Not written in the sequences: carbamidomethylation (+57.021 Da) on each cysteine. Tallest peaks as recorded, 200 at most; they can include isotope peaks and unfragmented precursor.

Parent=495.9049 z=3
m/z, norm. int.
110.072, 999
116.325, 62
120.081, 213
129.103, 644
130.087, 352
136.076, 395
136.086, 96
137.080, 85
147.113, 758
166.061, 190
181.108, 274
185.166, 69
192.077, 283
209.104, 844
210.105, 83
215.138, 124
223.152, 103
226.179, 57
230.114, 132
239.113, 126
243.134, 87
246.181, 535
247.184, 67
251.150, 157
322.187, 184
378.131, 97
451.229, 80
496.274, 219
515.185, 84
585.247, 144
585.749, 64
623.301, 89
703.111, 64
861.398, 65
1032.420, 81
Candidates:
* AHLESSTHFDDVK: almost certain
PTMs: none
Formula: C64H96N18O23
Mass error: +2.2 ppm
Intensity explained: 74%
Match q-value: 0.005
Protein: 4Fe-4S ferredoxin-type domain-containing protein (cid-1, Q09409)
Species: Caenorhabditis elegans
Matched peaks: 110.072 imm H | 120.081 imm F | 129.103 y1-18 | 130.087 y1-17 | 147.113 y1 | 181.108 y3(2+) | 209.104 b2 | 210.105 b2 isotope | 215.138 int(LE-28) | 239.113 int(TH) | 243.134 int(LE) | 246.181 y2 | 247.184 y2 isotope | 251.150 int(HL) | 322.187 b3 | 378.131 int(FDD) | 451.229 b4 | 515.185 int(HFDD) | 623.301 y5 | 861.398 y7

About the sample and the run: The study covers Caenorhabditis elegans and Homo sapiens. Peptides were produced with trypsin as the protease. Spectra from Q Exactive HF, fragmentation method HCD.